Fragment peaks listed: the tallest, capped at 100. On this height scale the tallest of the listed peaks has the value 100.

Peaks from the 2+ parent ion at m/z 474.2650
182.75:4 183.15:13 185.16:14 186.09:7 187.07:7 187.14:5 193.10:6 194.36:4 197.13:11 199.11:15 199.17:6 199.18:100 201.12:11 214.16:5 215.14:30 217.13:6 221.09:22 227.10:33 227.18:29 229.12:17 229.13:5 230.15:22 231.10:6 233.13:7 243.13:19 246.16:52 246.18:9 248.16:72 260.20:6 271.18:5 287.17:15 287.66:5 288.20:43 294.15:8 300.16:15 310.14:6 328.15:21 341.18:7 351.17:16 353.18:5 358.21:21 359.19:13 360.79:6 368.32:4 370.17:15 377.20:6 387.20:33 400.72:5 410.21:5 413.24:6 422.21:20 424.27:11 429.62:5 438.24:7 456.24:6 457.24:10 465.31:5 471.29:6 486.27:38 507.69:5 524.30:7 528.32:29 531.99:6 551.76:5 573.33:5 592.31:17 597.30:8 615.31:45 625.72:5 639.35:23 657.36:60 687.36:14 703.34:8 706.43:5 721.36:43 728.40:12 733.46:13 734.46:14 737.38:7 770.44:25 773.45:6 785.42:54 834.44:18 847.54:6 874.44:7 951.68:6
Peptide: ILEGIAGM(ox)K - 0.99
Mods: oxidation on M8 | Monoisotopic mass: 946.5158 Da | Error: -0.3 ppm | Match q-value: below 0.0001 | Precursor neutral mass: 946.515 Da
Fragment ions:
199.18 → a2+
657.36 → y7-CH4SO+
721.36 → y7+
528.32 → y6-CH4SO+
227.18 → b2+
770.44 → y8-CH4SO+
230.15 → y2-CH4SO+
358.21 → y4-CH4SO+
422.21 → y4+
834.44 → y8+
592.31 → y6+
351.17 → y3+
287.17 → y3-CH4SO+
294.15 → y2+
703.34 → y7-H2O+
471.29 → y5-CH4SO+
413.24 → b4+

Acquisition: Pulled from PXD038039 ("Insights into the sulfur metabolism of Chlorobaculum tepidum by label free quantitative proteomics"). The origin of the sample is Chlorobaculum tepidum TLS. Sample conditions: material: whole cell lysate; time: 40 hours post incubation. Proteins were digested with trypsin. The data were collected using HCD fragmentation.